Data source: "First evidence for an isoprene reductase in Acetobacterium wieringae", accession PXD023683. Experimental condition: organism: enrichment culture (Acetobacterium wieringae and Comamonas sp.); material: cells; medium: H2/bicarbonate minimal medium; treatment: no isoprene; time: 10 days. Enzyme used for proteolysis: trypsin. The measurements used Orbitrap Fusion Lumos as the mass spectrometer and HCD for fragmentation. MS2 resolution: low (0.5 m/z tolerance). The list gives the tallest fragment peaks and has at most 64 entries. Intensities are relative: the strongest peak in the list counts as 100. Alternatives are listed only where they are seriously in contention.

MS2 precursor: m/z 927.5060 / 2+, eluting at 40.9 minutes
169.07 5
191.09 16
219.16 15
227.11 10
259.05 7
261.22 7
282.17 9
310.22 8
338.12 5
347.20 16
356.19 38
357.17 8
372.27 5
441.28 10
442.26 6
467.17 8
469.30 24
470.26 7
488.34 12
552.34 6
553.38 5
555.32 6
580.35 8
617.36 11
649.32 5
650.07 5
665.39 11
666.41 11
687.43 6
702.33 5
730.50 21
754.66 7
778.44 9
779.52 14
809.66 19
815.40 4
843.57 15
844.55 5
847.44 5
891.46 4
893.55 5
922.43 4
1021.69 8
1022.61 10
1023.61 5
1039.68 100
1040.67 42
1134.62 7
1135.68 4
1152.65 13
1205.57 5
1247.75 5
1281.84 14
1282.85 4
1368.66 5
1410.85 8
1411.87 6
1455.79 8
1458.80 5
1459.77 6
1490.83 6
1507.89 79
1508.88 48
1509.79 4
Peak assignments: y2 +NK 261.22, y4 +NI 488.34, y5 +E 617.36, y6 +L 730.50, y7 +I 843.57, y9 +PV 1039.68, y10 +I 1152.65, y11 +E 1281.84, y12 +E 1410.85, y13 +P 1507.89, y13^2 754.66, b2 +FA 219.16, b3 +Q 347.20, b6 +PEE 702.33, b7 +I 815.40, y3-18 356.19, y9-18 1021.69, y9-17 1022.61, y13-17 1490.83, y14-18^2 809.66, b5-18 555.32, a2 191.09, y7 13C 844.55, y9-17 13C 1023.61, y9 13C 1040.67, y11 13C 1282.85, y12 13C 1411.87, y13 13C 1508.88
Match: FAQPEEIPVILENINK (very high, 99%)
PTMs: none
Formula: C85H136N20O26
Matched intensity: 68%
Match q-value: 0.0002